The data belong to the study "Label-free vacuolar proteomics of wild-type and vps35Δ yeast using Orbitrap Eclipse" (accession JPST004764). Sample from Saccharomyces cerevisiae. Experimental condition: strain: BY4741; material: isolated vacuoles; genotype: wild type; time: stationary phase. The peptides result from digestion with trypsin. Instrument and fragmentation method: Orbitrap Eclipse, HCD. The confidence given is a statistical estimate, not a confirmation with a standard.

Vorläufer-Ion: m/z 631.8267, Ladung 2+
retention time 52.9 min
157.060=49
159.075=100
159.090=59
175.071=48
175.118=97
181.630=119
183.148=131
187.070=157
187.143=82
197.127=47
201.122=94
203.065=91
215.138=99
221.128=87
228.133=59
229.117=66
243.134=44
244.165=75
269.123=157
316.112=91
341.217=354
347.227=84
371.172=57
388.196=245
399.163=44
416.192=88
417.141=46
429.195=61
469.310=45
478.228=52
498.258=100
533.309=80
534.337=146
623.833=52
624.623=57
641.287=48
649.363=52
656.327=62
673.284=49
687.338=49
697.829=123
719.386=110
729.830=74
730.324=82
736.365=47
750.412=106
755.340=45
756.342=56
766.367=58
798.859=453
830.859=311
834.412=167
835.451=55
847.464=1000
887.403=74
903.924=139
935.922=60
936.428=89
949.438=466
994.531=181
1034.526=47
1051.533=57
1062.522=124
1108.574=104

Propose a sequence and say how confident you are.
GPNFPTDIFVR (prob. 0.99)

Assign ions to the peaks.
175.12 [y1] | 534.34 [y4] | 649.36 [y5] | 750.41 [y6] | 847.46 [y7] | 994.53 [y8] | 1108.57 [y9] | 269.12 [b3] | 416.19 [b4] | 399.16 [b4-NH3] | 388.20 [a4]